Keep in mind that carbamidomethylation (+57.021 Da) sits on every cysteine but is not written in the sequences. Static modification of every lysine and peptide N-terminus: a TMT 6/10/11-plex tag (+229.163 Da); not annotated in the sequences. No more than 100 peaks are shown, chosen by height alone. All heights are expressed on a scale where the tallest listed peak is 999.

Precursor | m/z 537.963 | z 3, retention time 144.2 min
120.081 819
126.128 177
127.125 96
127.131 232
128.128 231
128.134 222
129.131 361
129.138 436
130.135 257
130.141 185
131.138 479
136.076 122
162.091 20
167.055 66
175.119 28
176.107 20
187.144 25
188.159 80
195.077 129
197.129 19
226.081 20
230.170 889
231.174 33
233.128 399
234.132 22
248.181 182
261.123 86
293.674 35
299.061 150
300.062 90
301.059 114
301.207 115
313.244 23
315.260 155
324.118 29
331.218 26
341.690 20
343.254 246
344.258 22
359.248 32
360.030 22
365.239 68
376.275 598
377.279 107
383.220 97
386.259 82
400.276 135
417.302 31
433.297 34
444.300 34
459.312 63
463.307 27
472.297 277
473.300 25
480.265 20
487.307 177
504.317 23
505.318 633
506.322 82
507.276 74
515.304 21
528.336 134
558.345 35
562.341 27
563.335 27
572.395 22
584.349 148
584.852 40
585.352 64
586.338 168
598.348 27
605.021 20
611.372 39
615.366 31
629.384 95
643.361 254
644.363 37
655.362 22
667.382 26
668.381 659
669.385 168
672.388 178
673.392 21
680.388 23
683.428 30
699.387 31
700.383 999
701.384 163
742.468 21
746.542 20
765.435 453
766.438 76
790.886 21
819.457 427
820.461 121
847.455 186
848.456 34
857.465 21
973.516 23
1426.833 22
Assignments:
y1 +K 376.275
y2 +E 505.318
y3 +Y 668.381
y4 +P 765.435
y4^2 383.220
b1 +L 343.254
b2 +E 472.297
b3 +N 586.338
b4 +G 643.361
b5 +G 700.383
b6 +F 847.455
y1-NH3 359.248
y2-H2O 487.307
a1 315.260
a2 444.300
a3 558.345
a4 615.366
a5 672.388
a6 819.457
internal PY-CO 233.128
internal PY 261.123
F immonium 120.081
Y immonium 136.076
cleaved tag 230.170
tag reporter 126.128
tag reporter 127.125
tag reporter 127.131
tag reporter 128.128
tag reporter 128.134
tag reporter 129.131
tag reporter 129.138
tag reporter 130.135
tag reporter 130.141
tag reporter 131.138
cleaved tag 13C 231.174
internal PY-CO 13C 234.132
b1 13C 344.258
y1 13C 377.279
b2 13C 473.300
y2 13C 506.322
b4 13C 644.363
y3 13C 669.385
a5 13C 673.392
b5 13C 701.384
y4 13C 766.438
a6 13C 820.461
b6 13C 848.456
Sequences that fit: {"LENGGFPYEK": "99%"}
Chemical formula: C69[13C]8H116N14[15N]2O21; Calculated monoisotopic mass: 1610.8710 Da; Backbone bonds with an ion: 9 of 9; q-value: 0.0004; From protein: Migration and invasion enhancer 1 (MIEN1, Q9BRT3); Protein positions: 78-87; Residues the ladder does not order: none

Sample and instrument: The sample was sourced from Homo sapiens. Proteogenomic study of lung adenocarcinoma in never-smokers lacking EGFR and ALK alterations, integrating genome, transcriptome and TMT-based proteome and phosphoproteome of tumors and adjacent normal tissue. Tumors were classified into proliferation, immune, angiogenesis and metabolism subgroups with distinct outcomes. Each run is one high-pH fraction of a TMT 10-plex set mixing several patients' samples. Sample details: material: lung tissue; clinical group: never-smoker lung adenocarcinoma without EGFR or ALK alteration; extract: tryptic peptides, high-pH reversed-phase fraction, global proteome; fraction: 18. Protein cleavage by trypsin. Fragmentation was carried out by HCD, with Q Exactive as the instrument.